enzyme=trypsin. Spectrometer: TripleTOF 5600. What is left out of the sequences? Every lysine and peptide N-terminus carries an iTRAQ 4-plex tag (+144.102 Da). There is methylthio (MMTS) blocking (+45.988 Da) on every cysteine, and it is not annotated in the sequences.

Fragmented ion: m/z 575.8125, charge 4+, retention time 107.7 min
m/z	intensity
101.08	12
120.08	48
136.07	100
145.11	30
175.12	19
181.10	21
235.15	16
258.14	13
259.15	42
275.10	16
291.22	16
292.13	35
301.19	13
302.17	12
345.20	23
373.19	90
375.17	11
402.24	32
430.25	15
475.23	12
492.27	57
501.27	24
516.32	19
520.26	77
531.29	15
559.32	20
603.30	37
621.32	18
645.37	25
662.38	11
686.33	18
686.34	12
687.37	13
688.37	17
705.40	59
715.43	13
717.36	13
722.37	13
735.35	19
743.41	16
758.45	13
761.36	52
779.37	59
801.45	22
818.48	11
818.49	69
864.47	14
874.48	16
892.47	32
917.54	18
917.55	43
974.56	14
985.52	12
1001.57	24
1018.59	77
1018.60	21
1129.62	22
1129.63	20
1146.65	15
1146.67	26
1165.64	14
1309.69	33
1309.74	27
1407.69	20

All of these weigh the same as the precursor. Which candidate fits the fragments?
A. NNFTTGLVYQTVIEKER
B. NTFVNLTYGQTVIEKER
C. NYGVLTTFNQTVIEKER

A, peptide NNFTTGLVYQTVIEKER. Matched b and y fragment ions: 14 for A, 7 for B and 7 for C.

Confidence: very strong, 99%
Fragment ions: immonium F at 120.08 | immonium Y at 136.07 | whole tag at 145.11 | y1+ at 175.12 | b1+ at 259.15 | internal YQ at 292.13 | a2+ at 345.20 | b2+ at 373.19 | internal EK at 402.24 | a3+ at 492.27 | b3+ at 520.26 | internal EKE at 531.29 | y3-NH3+ at 559.32 | b4-H2O+ at 603.30 | b4+ at 621.32 | y4-NH3+ at 688.37 | y4+ at 705.40 | b5+ at 722.37 | b6-H2O+ at 761.36 | b6+ at 779.37 | y5-NH3+ at 801.45 | y5+ at 818.48 | a7+ at 864.47 | b7+ at 892.47 | y6+ at 917.55 | y7-NH3+ at 1001.57 | y7+ at 1018.60 | y8-NH3+ at 1129.63 | y8+ at 1146.67 | y9+ at 1309.74